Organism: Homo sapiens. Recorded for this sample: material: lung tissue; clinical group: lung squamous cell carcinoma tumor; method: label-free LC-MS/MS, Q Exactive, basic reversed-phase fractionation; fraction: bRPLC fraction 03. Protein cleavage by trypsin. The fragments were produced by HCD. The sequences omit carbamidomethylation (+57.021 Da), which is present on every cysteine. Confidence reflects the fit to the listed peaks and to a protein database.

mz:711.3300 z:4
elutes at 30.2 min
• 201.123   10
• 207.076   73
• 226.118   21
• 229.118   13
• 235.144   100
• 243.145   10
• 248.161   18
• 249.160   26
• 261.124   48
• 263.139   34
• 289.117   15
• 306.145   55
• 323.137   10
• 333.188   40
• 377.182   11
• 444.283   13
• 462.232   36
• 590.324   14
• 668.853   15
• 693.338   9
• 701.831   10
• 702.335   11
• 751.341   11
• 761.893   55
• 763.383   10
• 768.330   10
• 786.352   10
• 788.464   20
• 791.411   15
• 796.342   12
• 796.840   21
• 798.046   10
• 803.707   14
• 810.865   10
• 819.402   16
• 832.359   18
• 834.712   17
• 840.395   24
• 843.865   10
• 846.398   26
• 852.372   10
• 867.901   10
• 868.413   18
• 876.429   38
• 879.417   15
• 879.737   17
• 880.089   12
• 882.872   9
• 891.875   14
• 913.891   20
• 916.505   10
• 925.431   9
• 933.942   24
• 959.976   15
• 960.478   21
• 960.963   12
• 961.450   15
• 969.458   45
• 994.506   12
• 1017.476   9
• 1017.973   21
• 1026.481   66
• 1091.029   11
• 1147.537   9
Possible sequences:
1. (+43.01)-YVENNKNADNDWFRLESNKEGTR (90%)
Modified residues: carbamylation on the N-terminus
Error: -5.5 ppm
Share of listed intensity explained: 38%
Bonds covered: 11 of 22
Protein match: Ubiquitin-fold modifier-conjugating enzyme 1 (UFC1, Q9Y3C8)
Protein's organism: Homo sapiens
Precursor neutral mass: 2841.291 Da
Residues the ladder does not order: E3-N7, F13-N18, G21-R23
Assigned peaks: 333.188: y3; 462.232: y4; 590.324: y5; 668.853: y11²⁺; 761.893: y12²⁺; 819.402: y13²⁺; 876.429: y14²⁺; 933.942: y15²⁺; 969.458: y16²⁺; 846.398: y21³⁺; 879.417: y22³⁺; 207.076: b1; 306.145: b2; 925.431: y15-NH3²⁺; 1017.973: y17-NH3²⁺; 201.123: int VE-CO; 229.118: int VE; 243.145: int NK